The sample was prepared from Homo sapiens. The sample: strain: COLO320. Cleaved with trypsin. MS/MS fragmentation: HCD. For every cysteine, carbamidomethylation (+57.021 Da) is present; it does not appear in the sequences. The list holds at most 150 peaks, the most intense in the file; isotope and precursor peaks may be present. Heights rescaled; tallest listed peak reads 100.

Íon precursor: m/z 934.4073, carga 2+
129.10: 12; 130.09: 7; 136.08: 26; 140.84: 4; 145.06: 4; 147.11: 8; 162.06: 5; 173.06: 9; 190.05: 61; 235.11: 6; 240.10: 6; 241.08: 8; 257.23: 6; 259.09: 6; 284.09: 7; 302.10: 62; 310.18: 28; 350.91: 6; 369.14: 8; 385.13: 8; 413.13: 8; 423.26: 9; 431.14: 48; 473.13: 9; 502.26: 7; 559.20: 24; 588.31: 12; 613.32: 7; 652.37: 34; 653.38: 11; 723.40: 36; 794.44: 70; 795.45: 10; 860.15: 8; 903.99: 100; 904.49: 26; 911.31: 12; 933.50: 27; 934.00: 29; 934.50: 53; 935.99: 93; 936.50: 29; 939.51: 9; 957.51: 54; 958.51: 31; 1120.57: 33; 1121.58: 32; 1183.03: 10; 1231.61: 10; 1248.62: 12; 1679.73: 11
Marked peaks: 147.11 y(1); 310.18 y(2); 423.26 y(3); 652.37 y(5); 723.40 y(6); 794.44 y(7); 957.51 y(8); 1120.57 y(9); 1248.62 y(10); 911.31 b(7); 129.10 y(1)-H2O; 130.09 y(1)-NH3; 939.51 y(8)-H2O; 1231.61 y(10)-NH3; 235.11 int YA; 241.08 int EE-H2O; 259.09 int EE; 136.08 Imm-Y; 653.38 y(5) M+1; 795.45 y(7) M+1; 958.51 y(8) M+1; 1121.58 y(9) M+1
ID: (carb)-M(ox)NGEEQYYAATQLYK
Confidence: 90%
Mods: carbamylation on the N-terminus and oxidation on M1
Molecular formula: C81H118N20O29S
Precursor mass error: -5.0 ppm
Species: Homo sapiens
Neutral mass: 1866.800 Da
Order not shown by the fragments: M1-E5, T11-Q12